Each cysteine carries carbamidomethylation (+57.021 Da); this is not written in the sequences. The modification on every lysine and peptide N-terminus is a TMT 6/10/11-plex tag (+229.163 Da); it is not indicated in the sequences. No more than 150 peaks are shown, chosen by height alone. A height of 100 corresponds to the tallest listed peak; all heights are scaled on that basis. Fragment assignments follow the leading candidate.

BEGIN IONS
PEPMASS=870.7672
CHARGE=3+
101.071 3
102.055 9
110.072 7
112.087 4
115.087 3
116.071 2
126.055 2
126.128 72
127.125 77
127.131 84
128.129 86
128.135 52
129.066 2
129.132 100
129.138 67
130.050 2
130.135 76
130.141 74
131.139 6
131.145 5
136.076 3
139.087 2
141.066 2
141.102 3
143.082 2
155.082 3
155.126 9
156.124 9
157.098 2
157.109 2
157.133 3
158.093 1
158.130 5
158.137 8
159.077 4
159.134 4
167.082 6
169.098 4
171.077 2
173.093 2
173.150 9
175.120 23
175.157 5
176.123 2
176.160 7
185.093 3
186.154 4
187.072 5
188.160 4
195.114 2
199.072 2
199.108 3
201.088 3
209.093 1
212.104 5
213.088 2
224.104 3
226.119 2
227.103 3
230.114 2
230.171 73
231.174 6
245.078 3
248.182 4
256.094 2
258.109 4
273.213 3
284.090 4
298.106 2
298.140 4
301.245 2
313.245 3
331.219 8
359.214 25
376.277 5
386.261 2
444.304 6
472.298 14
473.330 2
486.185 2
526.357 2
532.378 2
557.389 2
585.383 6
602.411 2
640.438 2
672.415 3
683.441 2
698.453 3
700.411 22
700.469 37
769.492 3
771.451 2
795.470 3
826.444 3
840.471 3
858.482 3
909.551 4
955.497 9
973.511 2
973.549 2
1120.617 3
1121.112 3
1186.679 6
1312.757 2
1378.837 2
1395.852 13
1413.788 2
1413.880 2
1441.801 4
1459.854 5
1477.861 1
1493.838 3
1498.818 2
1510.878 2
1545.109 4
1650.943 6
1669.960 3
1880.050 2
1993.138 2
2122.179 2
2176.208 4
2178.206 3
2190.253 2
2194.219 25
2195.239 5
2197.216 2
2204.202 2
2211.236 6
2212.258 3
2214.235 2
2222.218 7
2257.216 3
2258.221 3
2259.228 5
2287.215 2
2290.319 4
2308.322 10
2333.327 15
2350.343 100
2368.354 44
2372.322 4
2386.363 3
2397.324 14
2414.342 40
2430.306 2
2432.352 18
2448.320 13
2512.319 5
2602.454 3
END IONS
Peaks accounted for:
  175.120 y1
  532.378 y2
  700.469 y4
  359.214 b1
  472.298 b2
  585.383 b3
  700.411 b4
  771.451 b5
  157.109 y1-H2O
  158.093 y1-NH3
  683.441 y4-NH3
  769.492 y5-H3PO4
  973.549 y7-H3PO4
  1459.854 y9-H3PO4
  1493.838 y9-CH4SO
  840.471 b6-H3PO4
  955.497 b7-H3PO4
  1312.757 b8-H3PO4
  1441.801 b9-H3PO4
  1498.818 b10-H3PO4
  331.219 a1
  444.304 a2
  557.389 a3
  672.415 a4
  526.357 PAK internal
  102.055 imm E
  112.087 imm R-NH3
  230.171 tag ion
  126.128 reporter ion
  127.125 reporter ion
  127.131 reporter ion
  128.129 reporter ion
  128.135 reporter ion
  129.132 reporter ion
  129.138 reporter ion
  130.135 reporter ion
  130.141 reporter ion
  131.139 reporter ion
  131.145 reporter ion
  176.123 y1 M+1
  231.174 tag ion M+1
What it could be: {"EIIDAS(ph)DKEGM(ox)S(ph)PAKR": 0.99}
Modified residues: phosphorylation on S6, oxidation on M11 and phosphorylation on S12
Calculated monoisotopic mass: 2609.2782 Da
Share of listed intensity explained: 61%
Protein: Serine/threonine-protein kinase PRP4 homolog (PRP4K, Q13523)
Location: 82-97
Measured neutral mass: 2609.280 Da

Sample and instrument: The sample analysed here came from Homo sapiens. Sample details: strain: iPSC line with NKX2-1 GFP and SFTPC tdTomato reporters; material: iPSC-derived alveolar epithelial type 2 cells; genotype: doxycycline-inducible KRAS G12D in AAVS1; extract: phosphopeptide enrichment; tmt mix: doxycycline vs vehicle. The digestion used trypsin. What were the spectra measured on? Q Exactive HF-X. Fragment peaks have been charge-reduced to 1+ wherever their charge could be determined.